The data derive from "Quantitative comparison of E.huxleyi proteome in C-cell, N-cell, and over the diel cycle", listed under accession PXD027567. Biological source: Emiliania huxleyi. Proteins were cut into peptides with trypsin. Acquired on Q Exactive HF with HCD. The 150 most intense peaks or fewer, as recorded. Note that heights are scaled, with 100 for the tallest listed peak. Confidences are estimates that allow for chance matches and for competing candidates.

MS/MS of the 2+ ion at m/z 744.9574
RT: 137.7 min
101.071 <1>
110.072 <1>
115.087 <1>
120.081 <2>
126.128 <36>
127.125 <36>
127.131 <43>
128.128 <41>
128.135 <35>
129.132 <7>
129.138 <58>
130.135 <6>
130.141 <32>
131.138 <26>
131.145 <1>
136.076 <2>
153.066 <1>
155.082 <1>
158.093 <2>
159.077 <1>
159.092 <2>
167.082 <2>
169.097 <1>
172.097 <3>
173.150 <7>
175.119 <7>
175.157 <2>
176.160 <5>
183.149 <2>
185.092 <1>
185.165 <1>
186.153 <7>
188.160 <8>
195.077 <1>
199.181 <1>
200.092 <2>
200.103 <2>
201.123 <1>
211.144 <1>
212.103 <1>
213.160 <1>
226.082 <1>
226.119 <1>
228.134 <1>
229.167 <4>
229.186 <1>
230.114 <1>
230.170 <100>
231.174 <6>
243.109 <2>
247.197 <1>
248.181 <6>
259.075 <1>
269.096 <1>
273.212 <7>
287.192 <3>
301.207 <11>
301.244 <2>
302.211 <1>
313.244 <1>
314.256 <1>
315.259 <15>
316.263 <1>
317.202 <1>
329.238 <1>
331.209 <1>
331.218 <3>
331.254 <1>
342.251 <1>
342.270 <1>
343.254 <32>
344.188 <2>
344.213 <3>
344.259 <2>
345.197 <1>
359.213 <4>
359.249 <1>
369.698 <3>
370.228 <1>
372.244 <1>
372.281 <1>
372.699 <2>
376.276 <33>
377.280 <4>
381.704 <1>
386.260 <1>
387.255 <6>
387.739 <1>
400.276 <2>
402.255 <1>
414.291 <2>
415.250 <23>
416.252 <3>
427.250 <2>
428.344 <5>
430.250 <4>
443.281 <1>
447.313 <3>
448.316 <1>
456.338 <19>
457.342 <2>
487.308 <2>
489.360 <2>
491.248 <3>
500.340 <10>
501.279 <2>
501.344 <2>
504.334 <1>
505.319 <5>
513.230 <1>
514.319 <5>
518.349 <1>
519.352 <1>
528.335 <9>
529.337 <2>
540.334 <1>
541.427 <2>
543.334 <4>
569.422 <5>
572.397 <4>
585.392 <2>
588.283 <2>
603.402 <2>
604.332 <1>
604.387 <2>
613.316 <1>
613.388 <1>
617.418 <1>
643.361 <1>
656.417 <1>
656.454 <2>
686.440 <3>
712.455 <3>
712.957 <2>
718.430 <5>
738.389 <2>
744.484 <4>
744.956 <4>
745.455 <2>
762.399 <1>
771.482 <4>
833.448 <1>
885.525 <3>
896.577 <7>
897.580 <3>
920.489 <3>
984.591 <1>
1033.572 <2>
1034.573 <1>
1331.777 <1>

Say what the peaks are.
230.17: whole tag
129.14: reporter
127.13: reporter
128.13: reporter
126.13: reporter
127.13: reporter
128.14: reporter
376.28: y1
343.25: b1
130.14: reporter
131.14: reporter
456.34: b2
315.26: a1
129.13: reporter
130.14: reporter
231.17: whole tag iso1
718.43: y4
505.32: y2
428.34: a2
569.42: b3
744.96: precursor^2+
771.48: b5
377.28: y1 iso1
920.49: y6
885.53: b6
745.46: precursor^2+ iso1
1033.57: y7
457.34: b2 iso1
487.31: y2-18
604.39: y3
344.26: b1 iso1
656.45: b4
541.43: a3
984.59: b7
359.25: y1-17
1034.57: y7 iso1
316.26: a1 iso1
131.15: reporter

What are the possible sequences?
(tmt)-LIISDNVEK(tmt)
Probability: 99%